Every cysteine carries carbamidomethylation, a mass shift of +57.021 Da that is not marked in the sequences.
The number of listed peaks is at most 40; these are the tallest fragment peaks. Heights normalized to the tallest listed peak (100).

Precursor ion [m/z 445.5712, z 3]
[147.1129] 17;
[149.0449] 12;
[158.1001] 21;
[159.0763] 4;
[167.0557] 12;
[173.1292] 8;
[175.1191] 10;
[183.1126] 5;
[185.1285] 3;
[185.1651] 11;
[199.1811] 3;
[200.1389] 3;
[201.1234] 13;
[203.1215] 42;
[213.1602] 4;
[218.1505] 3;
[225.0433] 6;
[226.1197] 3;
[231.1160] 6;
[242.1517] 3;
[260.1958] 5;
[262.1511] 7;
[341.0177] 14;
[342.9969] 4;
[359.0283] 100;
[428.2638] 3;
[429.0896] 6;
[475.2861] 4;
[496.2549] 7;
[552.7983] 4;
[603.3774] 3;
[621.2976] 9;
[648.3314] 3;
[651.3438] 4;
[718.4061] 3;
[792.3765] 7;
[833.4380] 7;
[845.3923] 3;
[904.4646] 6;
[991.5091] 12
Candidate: MVLSADDKTNIK
Certainty: 99%
Competing matches: none close
Molecular formula: C56H99N15O20S
Calculated monoisotopic mass: 1333.6912 Da
Mass error: +0.5 ppm
Cleavages seen: 9 of 11
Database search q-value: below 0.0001
Measured neutral mass: 1333.692 Da
Order taken from the database: M1-V2, T9-N10
Peaks accounted for: 203.1215 -> a2, 147.1129 -> y1, 991.5091 -> y9, 496.2549 -> y9++, 833.4380 -> y7, 904.4646 -> y8, 231.1160 -> b2, 260.1958 -> y2, 475.2861 -> y4, 552.7983 -> y10++, 718.4061 -> y6, 603.3774 -> y5

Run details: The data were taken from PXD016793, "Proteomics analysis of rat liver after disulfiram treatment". The sample is from Rattus norvegicus. Sample conditions: strain: Sprague-Dawley; material: liver; treatment: disulfiram; dose: 100 mg/kg body weight; medium: standard diet; time: 12 weeks. The sample was digested using trypsin. Acquisition: HCD on Q Exactive.